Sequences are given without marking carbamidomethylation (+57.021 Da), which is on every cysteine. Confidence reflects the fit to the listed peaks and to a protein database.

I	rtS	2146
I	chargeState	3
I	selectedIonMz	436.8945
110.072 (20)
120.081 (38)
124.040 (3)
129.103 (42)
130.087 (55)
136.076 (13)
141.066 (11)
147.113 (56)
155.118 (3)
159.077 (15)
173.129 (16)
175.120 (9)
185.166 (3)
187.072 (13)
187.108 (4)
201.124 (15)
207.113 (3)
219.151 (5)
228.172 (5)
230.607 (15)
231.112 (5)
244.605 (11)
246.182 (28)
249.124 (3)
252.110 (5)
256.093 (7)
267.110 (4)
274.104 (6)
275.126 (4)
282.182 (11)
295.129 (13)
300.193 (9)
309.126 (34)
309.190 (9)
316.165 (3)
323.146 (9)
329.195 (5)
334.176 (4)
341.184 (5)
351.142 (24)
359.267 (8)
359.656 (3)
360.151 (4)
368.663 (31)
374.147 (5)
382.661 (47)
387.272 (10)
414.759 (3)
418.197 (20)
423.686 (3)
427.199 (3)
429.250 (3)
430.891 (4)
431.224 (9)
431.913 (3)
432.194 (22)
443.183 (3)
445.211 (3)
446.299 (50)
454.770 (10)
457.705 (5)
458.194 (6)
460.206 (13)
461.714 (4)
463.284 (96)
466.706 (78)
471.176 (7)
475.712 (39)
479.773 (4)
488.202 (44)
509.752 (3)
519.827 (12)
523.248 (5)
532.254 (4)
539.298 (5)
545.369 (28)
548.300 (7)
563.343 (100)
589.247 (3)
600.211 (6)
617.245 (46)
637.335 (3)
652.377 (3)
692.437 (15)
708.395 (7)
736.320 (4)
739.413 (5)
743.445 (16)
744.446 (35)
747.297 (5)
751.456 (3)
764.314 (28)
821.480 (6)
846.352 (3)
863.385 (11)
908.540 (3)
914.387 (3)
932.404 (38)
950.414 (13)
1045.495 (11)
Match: [Acetyl]-GNHHEFVSLVK (0.99)
Mods: acetylation on the N-terminus
Calculated mass: 1307.6622 Da
Precursor error: -0.4 ppm
Protein match: Vacuolar protein sorting-associated protein 26B (VPS26B, Q4G0F5)
Organism: Homo sapiens
Fragment matches:
mz,ion
147.113,y1
246.182,y2
359.267,y3
446.299,y4
545.369,y5
692.437,y6
821.480,y7
479.773,y8^2+
548.300,y9^2+
351.142,b3
488.202,b4
244.605,b4^2+
617.245,b5
309.126,b5^2+
764.314,b6
382.661,b6^2+
863.385,b7
432.194,b7^2+
950.414,b8
475.712,b8^2+
532.254,b9^2+
129.103,y1-H2O
130.087,y1-NH3
228.172,y2-H2O
539.298,y9-H2O^2+
471.176,b4-NH3
374.147,b6-NH3^2+
846.352,b7-NH3
423.686,b7-NH3^2+
932.404,b8-H2O
466.706,b8-H2O^2+
1045.495,b9-H2O
523.248,b9-H2O^2+
323.146,a3
460.206,a4
589.247,a5
736.320,a6
430.891,parent-H2O^3+
431.224,parent-NH3^3+
173.129,int. SL-CO
187.108,int. VS
201.124,int. SL
252.110,int. NH
267.110,int. HE
275.126,int. HH
282.182,int. VSL-H2O
300.193,int. VSL
316.165,int. FVS-H2O
334.176,int. FVS
110.072,immonium H
120.081,immonium F

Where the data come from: The specimen is from Homo sapiens. Peptides were produced with trypsin as the protease. Method used for fragmentation: HCD.